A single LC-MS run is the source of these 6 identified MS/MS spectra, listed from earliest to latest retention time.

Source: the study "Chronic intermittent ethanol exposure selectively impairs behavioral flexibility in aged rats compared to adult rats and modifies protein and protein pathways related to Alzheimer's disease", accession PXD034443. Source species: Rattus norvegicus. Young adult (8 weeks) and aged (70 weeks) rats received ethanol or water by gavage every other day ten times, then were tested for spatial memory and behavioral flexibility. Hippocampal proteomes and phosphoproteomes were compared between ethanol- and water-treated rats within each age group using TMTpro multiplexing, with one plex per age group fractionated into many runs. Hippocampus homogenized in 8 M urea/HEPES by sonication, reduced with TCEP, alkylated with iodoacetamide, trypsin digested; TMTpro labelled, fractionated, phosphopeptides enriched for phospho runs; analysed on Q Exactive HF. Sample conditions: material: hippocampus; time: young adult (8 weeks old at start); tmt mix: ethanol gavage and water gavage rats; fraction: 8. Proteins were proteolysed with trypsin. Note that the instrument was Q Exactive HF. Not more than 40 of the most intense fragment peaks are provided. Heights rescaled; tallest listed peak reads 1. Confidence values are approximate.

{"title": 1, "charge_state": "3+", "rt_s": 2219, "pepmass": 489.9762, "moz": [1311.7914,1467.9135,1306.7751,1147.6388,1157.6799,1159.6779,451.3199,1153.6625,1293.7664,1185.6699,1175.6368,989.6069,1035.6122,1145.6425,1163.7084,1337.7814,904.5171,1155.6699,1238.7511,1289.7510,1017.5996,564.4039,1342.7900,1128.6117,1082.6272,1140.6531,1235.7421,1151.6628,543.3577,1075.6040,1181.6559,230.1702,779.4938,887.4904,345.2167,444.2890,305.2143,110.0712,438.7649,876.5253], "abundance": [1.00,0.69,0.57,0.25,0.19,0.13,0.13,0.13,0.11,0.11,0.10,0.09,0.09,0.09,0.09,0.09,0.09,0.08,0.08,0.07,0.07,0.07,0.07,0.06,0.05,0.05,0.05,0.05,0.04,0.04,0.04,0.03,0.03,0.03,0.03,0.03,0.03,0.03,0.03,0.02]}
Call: [TMTpro]-RVESQLK[TMTpro] 0.90
Molecular formula: C52[13C]14H116N14[15N]4O18
Explained intensity: 26%
Precursor neutral mass: 1466.907 Da
Interpreted peaks:
prec: 1467.91
y1: 451.32
a6: 989.61
b5: 904.52
b6: 1017.60
y2: 564.40
b2-NH3: 543.36
y4: 779.49
b5-NH3: 887.49
b3^2+: 345.22
tag ion: 305.21
a5: 876.53

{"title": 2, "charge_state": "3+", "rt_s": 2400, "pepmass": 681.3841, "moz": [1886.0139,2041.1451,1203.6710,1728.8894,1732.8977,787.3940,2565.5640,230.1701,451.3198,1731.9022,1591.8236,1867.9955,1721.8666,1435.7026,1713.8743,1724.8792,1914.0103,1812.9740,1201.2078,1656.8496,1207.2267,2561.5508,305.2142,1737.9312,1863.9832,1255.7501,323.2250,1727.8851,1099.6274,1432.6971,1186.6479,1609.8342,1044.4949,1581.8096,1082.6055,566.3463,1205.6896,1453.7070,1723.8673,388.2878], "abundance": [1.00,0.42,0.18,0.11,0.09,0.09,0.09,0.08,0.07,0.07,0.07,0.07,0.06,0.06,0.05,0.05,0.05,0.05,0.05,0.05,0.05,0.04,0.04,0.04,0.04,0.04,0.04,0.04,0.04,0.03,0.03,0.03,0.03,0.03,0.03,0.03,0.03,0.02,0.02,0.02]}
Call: [TMTpro]-FYGDQEK[TMTpro]DK[TMTpro] 0.90
Molecular formula: C74[13C]21H147N15[15N]6O27
Explained intensity: 11%
Protein match: Calreticulin (Calr, P18418)
Position in protein: 56-64
Taxon: Rattus norvegicus
Precursor neutral mass: 2041.130 Da
Interpreted peaks:
b4: 787.39
y1: 451.32
b8: 1591.82
tag ion: 305.21
y5: 1255.75
b6: 1044.49
y2: 566.35

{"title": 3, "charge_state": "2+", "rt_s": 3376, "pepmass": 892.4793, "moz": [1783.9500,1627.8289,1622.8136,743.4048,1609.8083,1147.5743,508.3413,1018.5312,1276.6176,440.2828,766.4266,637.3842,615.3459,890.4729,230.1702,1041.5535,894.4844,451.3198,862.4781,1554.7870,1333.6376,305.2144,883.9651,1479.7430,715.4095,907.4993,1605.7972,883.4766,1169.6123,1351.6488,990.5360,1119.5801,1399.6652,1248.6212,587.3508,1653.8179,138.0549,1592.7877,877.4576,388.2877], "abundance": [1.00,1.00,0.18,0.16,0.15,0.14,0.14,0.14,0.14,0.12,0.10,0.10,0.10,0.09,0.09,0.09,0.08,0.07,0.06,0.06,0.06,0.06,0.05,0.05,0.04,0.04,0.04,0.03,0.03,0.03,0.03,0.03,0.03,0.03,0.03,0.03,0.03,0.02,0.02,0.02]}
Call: [TMTpro]-YFQFQEEGK[TMTpro] 0.99
Molecular formula: C71[13C]14H124N14[15N]4O23
Explained intensity: 62%
Precursor neutral mass: 1782.944 Da
Interpreted peaks:
prec: 1783.95
b3: 743.40
b6: 1147.57
y2: 508.34
b5: 1018.53
b7: 1276.62
a1: 440.28
y4: 766.43
y3: 637.38
b2: 615.35
b4: 890.47
y6: 1041.55
y5: 894.48
y1: 451.32
a4: 862.48
b8: 1333.64
tag ion: 305.21
prec-NH3^2+: 883.97
a3: 715.41
prec-H2O^2+: 883.48
y7: 1169.61
a5: 990.54
a6: 1119.58
a7: 1248.62
a2: 587.35
y5-NH3: 877.46

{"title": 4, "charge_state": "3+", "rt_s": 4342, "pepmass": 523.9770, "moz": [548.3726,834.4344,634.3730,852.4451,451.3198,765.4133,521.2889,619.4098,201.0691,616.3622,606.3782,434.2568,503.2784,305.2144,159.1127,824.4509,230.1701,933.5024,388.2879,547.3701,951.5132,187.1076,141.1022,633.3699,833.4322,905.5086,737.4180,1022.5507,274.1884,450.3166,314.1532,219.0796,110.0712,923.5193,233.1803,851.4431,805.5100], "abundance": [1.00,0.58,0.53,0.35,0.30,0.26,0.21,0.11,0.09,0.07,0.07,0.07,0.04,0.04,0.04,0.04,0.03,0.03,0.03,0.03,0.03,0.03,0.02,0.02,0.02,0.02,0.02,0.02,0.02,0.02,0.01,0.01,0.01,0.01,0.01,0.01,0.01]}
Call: [TMTpro]-ESLMSVAPK[TMTpro] 0.99
Molecular formula: C57[13C]14H122N12[15N]4O20S
Explained intensity: 94%
Protein match: 4-aminobutyrate aminotransferase, mitochondrial (Abat, P50554)
Position in protein: 145-153
Taxon: Rattus norvegicus
Precursor neutral mass: 1568.909 Da
Interpreted peaks:
y2: 548.37
b5-H2O: 834.43
b3: 634.37
b5: 852.45
y1: 451.32
b4: 765.41
b2: 521.29
y3: 619.41
internal-MS-H2O: 201.07
b3-H2O: 616.36
a3: 606.38
b1: 434.26
b2-H2O: 503.28
tag ion: 305.21
internal-SV-CO: 159.11
a5: 824.45
b6-H2O: 933.50
b6: 951.51
internal-SV: 187.11
a4: 737.42
b7: 1022.55
internal-MS: 219.08
a6: 923.52
y5: 805.51

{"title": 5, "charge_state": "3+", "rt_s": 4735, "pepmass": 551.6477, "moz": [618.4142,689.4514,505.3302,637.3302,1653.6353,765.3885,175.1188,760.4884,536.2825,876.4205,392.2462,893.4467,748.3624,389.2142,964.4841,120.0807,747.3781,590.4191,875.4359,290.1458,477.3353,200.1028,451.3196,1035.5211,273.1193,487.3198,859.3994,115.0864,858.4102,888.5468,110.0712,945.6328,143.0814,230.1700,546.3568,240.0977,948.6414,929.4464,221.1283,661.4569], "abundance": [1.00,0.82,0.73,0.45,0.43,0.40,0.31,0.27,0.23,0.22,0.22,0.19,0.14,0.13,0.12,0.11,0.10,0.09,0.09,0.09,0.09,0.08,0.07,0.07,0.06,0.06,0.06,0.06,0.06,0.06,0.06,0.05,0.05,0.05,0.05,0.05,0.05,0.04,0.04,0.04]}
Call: [TMTpro]-SLLAAQQTFVDR 0.99
Molecular formula: C67[13C]7H122N18[15N]2O22
Explained intensity: 86%
Protein match: Phosphatidylinositol 3-kinase catalytic subunit type 3 (Pik3c3, O88763)
Position in protein: 540-551
Taxon: Rattus norvegicus
Precursor neutral mass: 1651.921 Da
Interpreted peaks:
b3: 618.41
b4: 689.45
b2: 505.33
y5: 637.33
y6: 765.39
y1: 175.12
b5: 760.49
y4: 536.28
y7-NH3: 876.42
b1: 392.25
y7: 893.45
y6-NH3: 748.36
y3: 389.21
y8: 964.48
imm(F): 120.08
y6-H2O: 747.38
a3: 590.42
y7-H2O: 875.44
y2: 290.15
a2: 477.34
internal-AQ: 200.10
y9: 1035.52
y2-NH3: 273.12
b2-H2O: 487.32
internal-AA-CO: 115.09
b6: 888.55
internal-AA: 143.08
a4: 661.46

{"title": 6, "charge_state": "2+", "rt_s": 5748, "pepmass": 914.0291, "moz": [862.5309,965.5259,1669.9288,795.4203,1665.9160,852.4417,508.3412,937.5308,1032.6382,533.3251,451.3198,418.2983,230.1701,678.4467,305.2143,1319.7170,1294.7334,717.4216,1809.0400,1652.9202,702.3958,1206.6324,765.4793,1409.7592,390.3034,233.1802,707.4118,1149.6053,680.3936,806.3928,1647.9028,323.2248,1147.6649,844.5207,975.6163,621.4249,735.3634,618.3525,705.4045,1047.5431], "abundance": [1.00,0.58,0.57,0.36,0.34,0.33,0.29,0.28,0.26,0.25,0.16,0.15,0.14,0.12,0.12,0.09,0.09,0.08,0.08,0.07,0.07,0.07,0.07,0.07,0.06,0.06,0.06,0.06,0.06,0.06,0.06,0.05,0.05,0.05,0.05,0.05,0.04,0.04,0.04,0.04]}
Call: [TMTpro]-LDFDGLPSGIGK[TMTpro] 0.99
Molecular formula: C71[13C]14H137N15[15N]4O24
Explained intensity: 72%
Protein match: Protein flightless-1 homolog (Flii, Q5RKI5)
Position in protein: 304-315
Taxon: Rattus norvegicus
Precursor neutral mass: 1826.044 Da
Interpreted peaks:
y6: 862.53
b6: 965.53
b4: 795.42
b5: 852.44
y2: 508.34
a6: 937.53
y8: 1032.64
b2: 533.33
y1: 451.32
b1: 418.30
y4: 678.45
tag ion: 305.21
b10: 1319.72
y10: 1294.73
b9: 1206.63
y5: 765.48
y11: 1409.76
a1: 390.30
b8: 1149.61
b3: 680.39
y9: 1147.66
y6-H2O: 844.52
y7: 975.62
y3: 621.42